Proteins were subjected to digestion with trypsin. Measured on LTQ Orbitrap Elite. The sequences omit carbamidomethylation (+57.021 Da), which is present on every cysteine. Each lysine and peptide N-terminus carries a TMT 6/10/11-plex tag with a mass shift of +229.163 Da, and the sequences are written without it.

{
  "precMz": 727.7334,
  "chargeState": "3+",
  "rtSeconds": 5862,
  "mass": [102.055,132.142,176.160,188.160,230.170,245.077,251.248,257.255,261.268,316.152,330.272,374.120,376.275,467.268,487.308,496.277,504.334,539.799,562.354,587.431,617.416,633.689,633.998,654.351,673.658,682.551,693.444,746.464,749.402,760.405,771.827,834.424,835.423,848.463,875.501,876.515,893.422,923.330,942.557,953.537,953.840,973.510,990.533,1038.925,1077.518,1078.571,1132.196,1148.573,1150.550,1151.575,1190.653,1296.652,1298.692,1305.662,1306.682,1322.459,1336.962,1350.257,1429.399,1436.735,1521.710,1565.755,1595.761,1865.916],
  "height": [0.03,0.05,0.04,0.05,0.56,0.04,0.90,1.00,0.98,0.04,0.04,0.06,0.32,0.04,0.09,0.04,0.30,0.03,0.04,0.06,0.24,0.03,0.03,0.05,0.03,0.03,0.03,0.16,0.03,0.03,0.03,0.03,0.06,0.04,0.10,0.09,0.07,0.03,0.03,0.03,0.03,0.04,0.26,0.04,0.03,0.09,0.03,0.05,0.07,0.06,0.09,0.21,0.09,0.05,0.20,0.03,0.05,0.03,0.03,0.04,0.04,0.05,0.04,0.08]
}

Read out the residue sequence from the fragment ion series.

For precursor m/z 727.7334 and charge 3+: neutral mass 2180.178 Da.

For the y series, read from the C-terminus and start from water plus a proton (19.018):
y1 376.275: +357.257 = K(+229.16)
y2 504.334: +128.059 = Q
y3 617.416: +113.082 = L/I
y4 746.464: +129.048 = E
y5 875.501: +129.037 = E
y6 990.533: +115.032 = D
y8 1190.653: +200.120 = a gap, perhaps L/I + S, or T + V
y9 1305.662: +115.009 = D
From the final y ion to the whole peptide (MH+): 875.52 = a gap that this step does not resolve

b ions, from the N-terminus, starting at a proton (1.007):
b1 587.431: +586.424 = K(+229.16) with the terminal +229.16
b(n) 876.515: +289.084 = a gap, perhaps C(+57.02) + E
b(n) 1078.571: +202.056 = a gap, perhaps D + S
b(n) 1306.682: +228.111 = a gap, perhaps D + L/I, or E + V, or M + P

From b 1078.571, y 1190.653 and the neutral mass: 87.03 = S
From b 1078.571, y 990.533 and the neutral mass: 113.09 = L/I

Putting the steps together: K{289.084}DSLDEELQK. This is not a full sequence. Leu and Ile weigh the same, so both are written L.

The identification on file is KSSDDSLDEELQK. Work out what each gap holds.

289.084 Da is SSD, whose residues add up to 289.091.
Whole peptide: calculated 2180.178 Da, measured 2180.178.

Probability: 99%
Ions assigned: 376.275 y(1) +K; 504.334 y(2) +Q; 617.416 y(3) +L; 746.464 y(4) +E; 875.501 y(5) +E; 990.533 y(6) +D; 1190.653 y(8) +SL; 1305.662 y(9) +D; 587.431 b(1) +K; 876.515 b(4) +SSD; 496.277 b(5)++ +D; 1078.571 b(6) +S; 539.799 b(6)++; 1306.682 b(8) +LD; 487.308 y(2)-NH3; 973.510 y(6)-NH3; 316.152 internal DSL; 374.120 internal DEE; 102.055 imm(E); 230.170 cleaved tag